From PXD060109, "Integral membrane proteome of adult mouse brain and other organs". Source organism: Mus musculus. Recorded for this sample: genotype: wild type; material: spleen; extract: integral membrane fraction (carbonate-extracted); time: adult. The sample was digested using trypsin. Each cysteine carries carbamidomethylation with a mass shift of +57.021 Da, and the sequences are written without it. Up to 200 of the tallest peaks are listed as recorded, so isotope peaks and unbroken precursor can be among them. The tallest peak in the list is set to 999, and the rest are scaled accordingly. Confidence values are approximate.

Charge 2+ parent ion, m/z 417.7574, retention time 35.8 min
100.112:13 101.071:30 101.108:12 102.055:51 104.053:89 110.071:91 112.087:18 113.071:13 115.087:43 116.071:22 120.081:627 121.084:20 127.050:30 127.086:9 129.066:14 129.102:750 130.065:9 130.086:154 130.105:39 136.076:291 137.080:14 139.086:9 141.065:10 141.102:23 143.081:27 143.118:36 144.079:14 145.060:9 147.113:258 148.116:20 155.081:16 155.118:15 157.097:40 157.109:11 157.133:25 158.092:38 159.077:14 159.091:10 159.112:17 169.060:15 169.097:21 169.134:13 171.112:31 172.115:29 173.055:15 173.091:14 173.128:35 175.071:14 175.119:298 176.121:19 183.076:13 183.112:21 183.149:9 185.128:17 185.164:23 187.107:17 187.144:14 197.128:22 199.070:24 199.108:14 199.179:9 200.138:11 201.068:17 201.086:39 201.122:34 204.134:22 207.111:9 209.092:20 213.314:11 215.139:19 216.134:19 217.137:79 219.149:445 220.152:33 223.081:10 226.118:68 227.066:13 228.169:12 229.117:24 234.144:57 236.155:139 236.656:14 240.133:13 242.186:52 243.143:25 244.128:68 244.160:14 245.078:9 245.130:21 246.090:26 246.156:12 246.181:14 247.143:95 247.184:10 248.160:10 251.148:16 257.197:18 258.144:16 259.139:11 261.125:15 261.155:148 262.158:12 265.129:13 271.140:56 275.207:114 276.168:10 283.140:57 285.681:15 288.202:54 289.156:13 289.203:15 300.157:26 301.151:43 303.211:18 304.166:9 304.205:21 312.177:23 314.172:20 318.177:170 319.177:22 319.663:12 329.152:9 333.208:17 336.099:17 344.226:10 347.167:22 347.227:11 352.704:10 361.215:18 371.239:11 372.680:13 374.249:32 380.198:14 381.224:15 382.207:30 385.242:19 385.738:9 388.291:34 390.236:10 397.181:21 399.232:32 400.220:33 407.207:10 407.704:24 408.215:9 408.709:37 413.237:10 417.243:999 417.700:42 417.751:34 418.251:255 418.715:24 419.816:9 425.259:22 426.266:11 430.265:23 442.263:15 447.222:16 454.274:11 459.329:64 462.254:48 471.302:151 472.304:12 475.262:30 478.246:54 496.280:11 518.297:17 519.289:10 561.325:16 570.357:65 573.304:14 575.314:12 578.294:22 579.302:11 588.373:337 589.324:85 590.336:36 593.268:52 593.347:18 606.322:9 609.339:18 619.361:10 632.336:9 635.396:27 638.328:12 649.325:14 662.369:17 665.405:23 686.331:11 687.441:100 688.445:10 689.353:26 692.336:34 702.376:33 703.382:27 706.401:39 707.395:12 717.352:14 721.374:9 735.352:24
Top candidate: FVEAIKK, near certain
Calculated monoisotopic mass: 833.5011 Da
Error: -1.0 ppm
Explained intensity: 35%
Bonds covered: 6 of 6
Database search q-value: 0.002
From protein: Rho GTPase-activating protein 15 (Arhgap15, Q811M1)
Protein positions: 381-387
Order not fixed by the main ion series: none
Peak identities: 129.102 is y_1-18; 120.081 is F immonium; 219.149 is a_2; 588.373 is y_5; 147.113 is y_1; 130.086 is y_1-17; 275.207 is y_2; 687.441 is y_6; 247.143 is b_2; 570.357 is y_5-18; 459.329 is y_4; 102.055 is E immonium; 130.105 is y_1-18 isotope; 388.291 is y_3; 220.152 is a_2 isotope; 300.157 is VEA internal; 314.172 is EAI internal; 148.116 is y_1 isotope; 121.084 is F immonium isotope; 257.197 is y_2-18; 447.222 is b_4; 442.263 is EAIK internal; 285.681 is y_5-18(2+); 101.108 is K immonium; 688.445 is y_6 isotope; 413.237 is VEAI internal; 344.226 is y_6(2+)